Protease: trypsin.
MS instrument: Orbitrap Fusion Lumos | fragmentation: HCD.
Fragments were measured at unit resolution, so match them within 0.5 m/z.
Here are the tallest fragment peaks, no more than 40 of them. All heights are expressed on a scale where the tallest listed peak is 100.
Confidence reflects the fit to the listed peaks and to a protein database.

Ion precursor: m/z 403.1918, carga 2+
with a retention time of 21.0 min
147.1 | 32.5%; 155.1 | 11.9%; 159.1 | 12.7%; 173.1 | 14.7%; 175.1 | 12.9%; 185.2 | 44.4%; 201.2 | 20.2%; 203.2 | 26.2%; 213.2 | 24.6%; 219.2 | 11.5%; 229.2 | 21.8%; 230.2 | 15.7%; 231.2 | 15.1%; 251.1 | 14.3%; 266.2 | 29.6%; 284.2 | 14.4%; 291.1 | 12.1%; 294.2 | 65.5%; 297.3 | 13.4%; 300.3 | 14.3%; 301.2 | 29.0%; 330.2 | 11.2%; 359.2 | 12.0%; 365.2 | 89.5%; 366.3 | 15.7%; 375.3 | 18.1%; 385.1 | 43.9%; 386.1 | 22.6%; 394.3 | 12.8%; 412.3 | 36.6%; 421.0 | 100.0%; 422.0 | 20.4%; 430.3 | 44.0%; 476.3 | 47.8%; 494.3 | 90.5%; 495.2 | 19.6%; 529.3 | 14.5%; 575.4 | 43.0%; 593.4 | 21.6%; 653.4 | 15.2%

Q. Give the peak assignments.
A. 147.1 = y1, 185.2 = a2, 213.2 = b2, 284.2 = a3, 294.2 = y2, 297.3 = y5²⁺, 365.2 = y3, 366.3 = y3 iso1, 394.3 = precursor-H2O²⁺, 494.3 = y4, 593.4 = y5

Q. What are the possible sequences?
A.
  (pyro)-QTVEAM(ox)K 99%